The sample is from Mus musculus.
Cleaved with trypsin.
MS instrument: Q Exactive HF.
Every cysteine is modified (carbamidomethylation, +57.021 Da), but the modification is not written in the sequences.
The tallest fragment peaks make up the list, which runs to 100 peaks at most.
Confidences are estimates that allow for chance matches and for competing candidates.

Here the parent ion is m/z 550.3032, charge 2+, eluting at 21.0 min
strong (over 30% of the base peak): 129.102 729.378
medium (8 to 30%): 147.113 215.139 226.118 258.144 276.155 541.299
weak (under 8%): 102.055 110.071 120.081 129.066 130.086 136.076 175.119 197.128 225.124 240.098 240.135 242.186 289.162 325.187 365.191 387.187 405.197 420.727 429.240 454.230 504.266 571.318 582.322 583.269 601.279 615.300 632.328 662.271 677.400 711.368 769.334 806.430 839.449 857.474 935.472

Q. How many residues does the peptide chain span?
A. 10 residues.

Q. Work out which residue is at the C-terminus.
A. Lysine (K)

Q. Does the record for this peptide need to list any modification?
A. The answer is no.

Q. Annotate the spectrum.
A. 147.113 = y1 +K, 276.155 = y2 +E, 729.378 = y6, 365.191 = y6(2+), 258.144 = b3 +VGT, 711.368 = b7, 130.086 = y1-17, 582.322 = y5-18, 240.135 = b3-18, 129.102 = a2, 541.299 = parent-18(2+), 197.128 = int TL-18, 215.139 = int TL, 325.187 = int NPL, 454.230 = int LENP, 102.055 = imm E

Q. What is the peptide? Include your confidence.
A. VGTLENPLEK (high)

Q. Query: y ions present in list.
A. y1, y2 and y6.